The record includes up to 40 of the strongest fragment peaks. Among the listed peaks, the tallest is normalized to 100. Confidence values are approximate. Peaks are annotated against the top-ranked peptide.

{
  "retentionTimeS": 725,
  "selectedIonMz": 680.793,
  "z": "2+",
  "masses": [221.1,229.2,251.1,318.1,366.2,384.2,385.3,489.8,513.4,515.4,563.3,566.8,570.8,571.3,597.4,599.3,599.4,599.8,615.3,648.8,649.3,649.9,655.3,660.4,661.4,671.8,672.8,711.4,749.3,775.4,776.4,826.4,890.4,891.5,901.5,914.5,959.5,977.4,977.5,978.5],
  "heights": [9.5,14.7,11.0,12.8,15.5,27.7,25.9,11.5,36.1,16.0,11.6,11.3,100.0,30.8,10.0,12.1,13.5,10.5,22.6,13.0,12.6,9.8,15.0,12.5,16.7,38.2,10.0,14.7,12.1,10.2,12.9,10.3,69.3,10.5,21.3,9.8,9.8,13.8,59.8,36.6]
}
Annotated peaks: b2 = 221.1; y2 = 229.2; b3-H2O = 366.2; b3 = 384.2; y3 = 385.3; y5 = 513.4; b10++ = 566.8; y10++ = 570.8; y11++ = 599.4; b11++ = 615.3; y6 = 660.4; precursor-H2O++ = 671.8; y7 = 775.4; y8 = 890.4; y8 isotope = 891.5; y9-H2O = 959.5; y9 = 977.5; y9 isotope = 978.5
Interpretation: YGYSDDM[Oxidation]GARPL, near certain, 99%
Modified residues: oxidation on M7
Chemical formula: C58H85N15O21S
Calculated monoisotopic mass: 1359.5765 Da
From protein: Heat shock protein 104 (HSP104, P31539)
Taxon: Saccharomyces cerevisiae
Termini: one end was not made by the enzyme

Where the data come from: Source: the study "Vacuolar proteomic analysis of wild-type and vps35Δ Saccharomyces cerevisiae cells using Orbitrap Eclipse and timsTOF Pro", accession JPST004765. This one is from Saccharomyces cerevisiae. Recorded for this sample: strain: BY4741; material: isolated vacuoles; genotype: wild type; time: stationary phase. The proteins were cleaved with trypsin. Expect fragment mass errors of up to 0.5 m/z.